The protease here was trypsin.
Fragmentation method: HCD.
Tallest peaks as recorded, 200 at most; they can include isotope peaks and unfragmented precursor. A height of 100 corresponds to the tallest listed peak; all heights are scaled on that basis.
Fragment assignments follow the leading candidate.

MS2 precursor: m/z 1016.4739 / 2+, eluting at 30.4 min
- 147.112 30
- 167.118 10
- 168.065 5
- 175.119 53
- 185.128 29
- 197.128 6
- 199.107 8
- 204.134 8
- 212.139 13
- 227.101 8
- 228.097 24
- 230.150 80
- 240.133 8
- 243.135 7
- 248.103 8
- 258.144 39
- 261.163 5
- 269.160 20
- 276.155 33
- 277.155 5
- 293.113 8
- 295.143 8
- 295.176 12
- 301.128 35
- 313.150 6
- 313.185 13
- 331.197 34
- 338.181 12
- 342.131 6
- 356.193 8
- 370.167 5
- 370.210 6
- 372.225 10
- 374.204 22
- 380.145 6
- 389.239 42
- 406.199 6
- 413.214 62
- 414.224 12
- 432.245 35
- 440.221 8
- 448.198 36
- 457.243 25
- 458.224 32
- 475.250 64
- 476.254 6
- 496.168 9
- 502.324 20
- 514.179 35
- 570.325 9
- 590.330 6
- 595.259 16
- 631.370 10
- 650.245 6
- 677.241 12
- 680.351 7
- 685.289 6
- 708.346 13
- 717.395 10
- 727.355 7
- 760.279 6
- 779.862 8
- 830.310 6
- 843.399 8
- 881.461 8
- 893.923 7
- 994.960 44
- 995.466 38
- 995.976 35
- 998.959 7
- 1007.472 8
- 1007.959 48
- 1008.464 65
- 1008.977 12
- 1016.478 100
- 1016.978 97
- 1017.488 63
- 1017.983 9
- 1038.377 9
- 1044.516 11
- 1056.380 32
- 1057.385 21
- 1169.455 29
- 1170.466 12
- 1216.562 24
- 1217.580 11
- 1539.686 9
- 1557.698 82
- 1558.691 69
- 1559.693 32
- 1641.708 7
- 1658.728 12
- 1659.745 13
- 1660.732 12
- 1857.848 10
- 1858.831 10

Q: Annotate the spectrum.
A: 147.112 (y(1) +K), 276.155 (y(2) +E), 389.239 (y(3) +I), 502.324 (y(4) +I), 631.370 (y(5) +E), 881.461 (y(7) +SY), 1044.516 (y(8) +Y), 1216.562 (y(10) +GD), 1557.698 (y(13) +PED), 1658.728 (y(14) +T), 893.923 (y(15)^2 +K), 374.204 (b(3) +[Carbamyl]-TTK), 475.250 (b(4) +T), 258.144 (y(2)-H2O), 1539.686 (y(13)-H2O), 1641.708 (y(14)-NH3), 228.097 (b(2)-H2O), 356.193 (b(3)-H2O), 457.243 (b(4)-H2O), 458.224 (b(4)-NH3), 1007.472 (prec-H2O^2), 1007.959 (prec-NH3^2), 1016.478 (prec^2), 313.185 (internal TKT-H2O), 331.197 (internal TKT), 342.131 (internal PED), 380.145 (internal SYE), 406.199 (internal YEI), 514.179 (internal PEDGD), 677.241 (internal PEDGDY), 277.155 (y(2)+i), 476.254 (b(4)+i), 1008.464 (prec-NH3^2+i), 1016.978 (prec^2+i), 1017.488 (prec^2+2i), 1017.983 (prec^2+3i), 1558.691 (y(13)+i), 1559.693 (y(13)+2i), 1659.745 (y(14)+i)

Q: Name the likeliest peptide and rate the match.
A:
  [Carbamyl]-TTKTPEDGDYSYEIIEK | 0.99